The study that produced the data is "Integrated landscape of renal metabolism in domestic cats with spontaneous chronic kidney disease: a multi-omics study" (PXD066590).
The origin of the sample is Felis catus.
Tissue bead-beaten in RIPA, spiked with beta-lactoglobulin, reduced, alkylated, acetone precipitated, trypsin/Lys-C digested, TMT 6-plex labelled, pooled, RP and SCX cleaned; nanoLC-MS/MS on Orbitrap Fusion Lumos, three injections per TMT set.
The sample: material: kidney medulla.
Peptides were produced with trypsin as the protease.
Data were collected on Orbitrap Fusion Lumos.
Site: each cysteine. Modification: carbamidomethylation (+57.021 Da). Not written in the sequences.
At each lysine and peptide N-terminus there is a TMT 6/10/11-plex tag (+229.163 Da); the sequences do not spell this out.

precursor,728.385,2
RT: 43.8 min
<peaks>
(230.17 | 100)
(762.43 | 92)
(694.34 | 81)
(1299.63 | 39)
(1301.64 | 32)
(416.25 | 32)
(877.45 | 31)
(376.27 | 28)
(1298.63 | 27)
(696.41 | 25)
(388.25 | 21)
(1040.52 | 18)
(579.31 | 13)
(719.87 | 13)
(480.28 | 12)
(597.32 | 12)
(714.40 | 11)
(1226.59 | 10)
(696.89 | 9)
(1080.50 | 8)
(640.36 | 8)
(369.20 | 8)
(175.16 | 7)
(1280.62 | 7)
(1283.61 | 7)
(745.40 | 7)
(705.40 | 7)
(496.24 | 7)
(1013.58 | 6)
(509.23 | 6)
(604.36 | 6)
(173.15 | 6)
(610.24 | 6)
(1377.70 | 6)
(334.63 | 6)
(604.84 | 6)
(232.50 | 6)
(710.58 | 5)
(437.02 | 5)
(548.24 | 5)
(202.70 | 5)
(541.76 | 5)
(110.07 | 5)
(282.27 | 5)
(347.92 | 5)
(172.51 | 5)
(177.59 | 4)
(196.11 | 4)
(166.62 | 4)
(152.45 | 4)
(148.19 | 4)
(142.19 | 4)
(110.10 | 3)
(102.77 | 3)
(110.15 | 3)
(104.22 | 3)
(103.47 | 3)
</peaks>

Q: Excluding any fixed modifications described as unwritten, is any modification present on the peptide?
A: Yes. To report: deamidation on N3.

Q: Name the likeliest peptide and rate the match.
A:
1. WYN(deam)GTNNK, probability 0.99

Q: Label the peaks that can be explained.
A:
intact tag	230.17
y(1)	376.27
a(1)	388.25
b(1)	416.25
b(2)	579.31
y(3)	604.36
b(3)	694.34
y(4)	705.40
precursor-NH3++	719.87
y(5)-NH3	745.40
y(5)	762.43
y(6)	877.45
y(7)	1040.52

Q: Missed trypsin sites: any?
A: Count: 0.